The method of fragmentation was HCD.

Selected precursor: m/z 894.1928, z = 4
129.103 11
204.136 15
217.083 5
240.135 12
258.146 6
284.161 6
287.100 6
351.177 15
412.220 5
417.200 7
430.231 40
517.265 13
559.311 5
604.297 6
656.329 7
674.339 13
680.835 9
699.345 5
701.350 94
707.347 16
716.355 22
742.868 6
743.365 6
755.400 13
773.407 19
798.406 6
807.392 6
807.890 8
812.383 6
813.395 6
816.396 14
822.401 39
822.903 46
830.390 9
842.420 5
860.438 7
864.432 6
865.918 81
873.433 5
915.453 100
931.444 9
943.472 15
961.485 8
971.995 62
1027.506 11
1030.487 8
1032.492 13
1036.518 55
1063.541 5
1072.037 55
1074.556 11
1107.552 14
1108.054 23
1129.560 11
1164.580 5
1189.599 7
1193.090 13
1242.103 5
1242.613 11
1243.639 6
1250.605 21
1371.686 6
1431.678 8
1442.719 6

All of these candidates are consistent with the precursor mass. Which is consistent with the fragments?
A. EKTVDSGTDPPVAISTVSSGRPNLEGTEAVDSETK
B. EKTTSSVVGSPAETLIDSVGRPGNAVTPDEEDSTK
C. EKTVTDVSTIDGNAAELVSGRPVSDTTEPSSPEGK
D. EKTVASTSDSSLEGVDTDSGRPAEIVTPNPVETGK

C fits best. Totals of matched b and y ions: 2 for A, 1 for B, 29 for C and 2 for D.

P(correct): 99%
Annotated peaks: [(129.103, "y1-H2O"), (204.136, "y2"), (217.083, "internal-TD"), (240.135, "b2-H2O"), (258.146, "b2"), (284.161, "internal-PVS"), (287.100, "internal-DGN"), (351.177, "y7++"), (412.220, "y4-H2O"), (417.200, "internal-TVTD"), (430.231, "y4"), (517.265, "y5"), (559.311, "b5"), (604.297, "y6"), (656.329, "b6-H2O"), (674.339, "b6"), (680.835, "b13++"), (701.350, "y7"), (707.347, "b14-H2O++"), (716.355, "b14++"), (742.868, "b15-H2O++"), (743.365, "b15-NH3++"), (755.400, "b7-H2O"), (773.407, "b7"), (807.392, "b16-H2O++"), (807.890, "b16-NH3++"), (812.383, "y8-H2O"), (813.395, "y16-H2O++"), (816.396, "b16++"), (822.401, "y16++"), (822.903, "y16++ 13C"), (830.390, "y8"), (860.438, "b8"), (864.432, "b17-NH3++"), (865.918, "y17++"), (915.453, "y18++"), (931.444, "y9"), (943.472, "b9-H2O"), (961.485, "b9"), (971.995, "y19++"), (1027.506, "y20-H2O++"), (1032.492, "y10"), (1036.518, "y20++"), (1063.541, "b21-H2O++"), (1072.037, "y21++"), (1107.552, "y22++"), (1108.054, "y22++ 13C"), (1164.580, "y23++"), (1189.599, "b11"), (1193.090, "y24++"), (1250.605, "y25++")]